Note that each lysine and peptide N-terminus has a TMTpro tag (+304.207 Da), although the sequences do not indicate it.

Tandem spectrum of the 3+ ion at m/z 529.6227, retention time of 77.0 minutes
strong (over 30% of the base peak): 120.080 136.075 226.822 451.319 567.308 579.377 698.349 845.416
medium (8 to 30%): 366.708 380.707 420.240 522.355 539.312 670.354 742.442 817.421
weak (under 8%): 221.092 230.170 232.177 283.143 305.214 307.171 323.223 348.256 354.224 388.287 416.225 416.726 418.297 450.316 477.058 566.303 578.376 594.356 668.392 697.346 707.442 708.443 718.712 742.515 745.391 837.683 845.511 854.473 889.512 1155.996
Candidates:
1. DFMFYGAK	99%
Modified residues: only the fixed ones
Formula: C63[13C]14H113N11[15N]4O18S
Calculated monoisotopic mass: 1585.8460 Da
Intensity explained: 79%
Backbone bonds with an ion: 7 of 7
Species: Bdellovibrio bacteriovorus
Measured neutral mass: 1585.846 Da
Order not fixed by the main ion series: none
Fragment matches: y1 451.319, y2 522.355, y3 579.377, y4 742.442, y5 889.512, b1 420.240, b2 567.308, b3 698.349, b4 845.416, a2 539.312, a3 670.354, a4 817.421, internal-YG 221.092, imm F 120.080, imm Y 136.075, tag ion 305.214

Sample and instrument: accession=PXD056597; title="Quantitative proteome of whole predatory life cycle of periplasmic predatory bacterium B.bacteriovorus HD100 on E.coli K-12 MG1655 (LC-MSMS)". In terms of species, the sample is from Bdellovibrio bacteriovorus HD100. Recorded for this sample: strain: HD100 and K-12 MG1655; material: cell pellet; genotype: wild type; medium: Ca/HEPES buffer. Proteins were proteolysed with trypsin. MS instrument: Orbitrap Fusion Lumos.